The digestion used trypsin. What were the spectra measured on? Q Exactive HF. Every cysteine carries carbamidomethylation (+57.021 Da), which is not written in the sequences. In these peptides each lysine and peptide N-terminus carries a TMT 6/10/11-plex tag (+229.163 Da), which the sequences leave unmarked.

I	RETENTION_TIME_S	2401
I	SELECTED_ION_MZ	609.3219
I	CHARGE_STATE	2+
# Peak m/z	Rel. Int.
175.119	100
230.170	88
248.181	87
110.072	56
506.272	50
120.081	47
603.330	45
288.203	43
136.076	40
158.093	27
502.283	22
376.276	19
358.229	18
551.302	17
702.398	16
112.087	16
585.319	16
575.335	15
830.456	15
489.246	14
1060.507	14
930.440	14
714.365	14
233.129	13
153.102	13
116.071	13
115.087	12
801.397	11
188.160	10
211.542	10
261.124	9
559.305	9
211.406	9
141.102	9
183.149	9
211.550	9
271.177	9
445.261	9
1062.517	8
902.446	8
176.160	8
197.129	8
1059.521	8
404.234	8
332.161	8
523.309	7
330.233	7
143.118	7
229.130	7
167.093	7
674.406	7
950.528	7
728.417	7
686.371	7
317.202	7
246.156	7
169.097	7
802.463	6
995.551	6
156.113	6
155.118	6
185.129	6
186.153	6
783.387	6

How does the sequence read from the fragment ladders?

Taking the precursor at m/z 609.3219 with its charge of 2+, we get a neutral mass of 1216.629 Da.

b ladder, read from the N-terminal end, beginning with a proton (1.007):
b1 317.202: +316.195 = S with the terminal +229.16
b2 404.234: +87.032 = S
b3 551.302: +147.068 = F
b4 714.365: +163.063 = Y
b5 801.397: +87.032 = S
b6 930.440: +129.043 = E
From the last b ion up to MH+ less water: 269.19 = a gap that fits L/I + R (order open)

Partial sequence: SSFYSE(269.19 Da).

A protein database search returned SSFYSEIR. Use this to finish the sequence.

IR weighs 269.185, for the gap of 269.19.
The peptide's calculated mass is 1216.629 Da.

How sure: 99%
Peak assignments:
m/z 112.087: imm R-NH3
m/z 120.081: imm F
m/z 136.076: imm Y
m/z 158.093: y1-NH3
m/z 175.119: y1
m/z 230.170: tag ion
m/z 271.177: y2-NH3
m/z 288.203: y2
m/z 317.202: b1
m/z 404.234: b2
m/z 523.309: a3
m/z 551.302: b3
m/z 686.371: a4
m/z 714.365: b4
m/z 783.387: b5-H2O
m/z 801.397: b5
m/z 902.446: a6
m/z 930.440: b6